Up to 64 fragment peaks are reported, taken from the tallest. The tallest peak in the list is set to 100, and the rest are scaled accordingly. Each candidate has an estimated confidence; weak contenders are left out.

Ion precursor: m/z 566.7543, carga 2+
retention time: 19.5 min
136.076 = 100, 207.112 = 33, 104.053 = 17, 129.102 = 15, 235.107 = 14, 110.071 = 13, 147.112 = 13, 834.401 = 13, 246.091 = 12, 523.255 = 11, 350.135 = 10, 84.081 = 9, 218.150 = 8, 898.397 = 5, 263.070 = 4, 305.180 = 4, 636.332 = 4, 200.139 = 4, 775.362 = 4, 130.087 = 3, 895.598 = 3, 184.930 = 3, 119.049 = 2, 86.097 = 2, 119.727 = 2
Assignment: YADM[Oxidation]LAM[Oxidation]SAK
Est. probability: 99%
Calculated monoisotopic mass: 1131.4940 Da
Error: +0.0 ppm
Share of listed intensity explained: 87%
Cleavages seen: 7 of 9
Source protein: Tryptophanase (tnaA, Q8XB34)
Position in protein: 260-269
Organism: Escherichia coli
Measured neutral mass: 1131.494 Da
Explained peaks: 84.081 (Imm-K-NH3), 86.097 (Imm-L/I), 104.053 (Imm-M), 129.102 (y1-H2O), 130.087 (y1-NH3), 136.076 (Imm-Y), 147.112 (y1), 200.139 (y2-H2O), 207.112 (a2), 218.150 (y2), 235.107 (b2), 263.070 (internal DM[Oxidation]), 305.180 (y3), 350.135 (b3), 523.255 (y5), 636.332 (y6), 834.401 (y8-CH4SO), 898.397 (y8)

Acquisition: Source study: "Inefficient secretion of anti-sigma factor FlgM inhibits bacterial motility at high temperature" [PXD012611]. Sample origin: Escherichia coli. Experimental condition: run type: fraction series; material: cells; pool: peptides of all growth temperatures (37°C and 42°C); extract: high pH reversed-phase peptide fraction. The digest was prepared with trypsin. Note that the instrument was Q Exactive.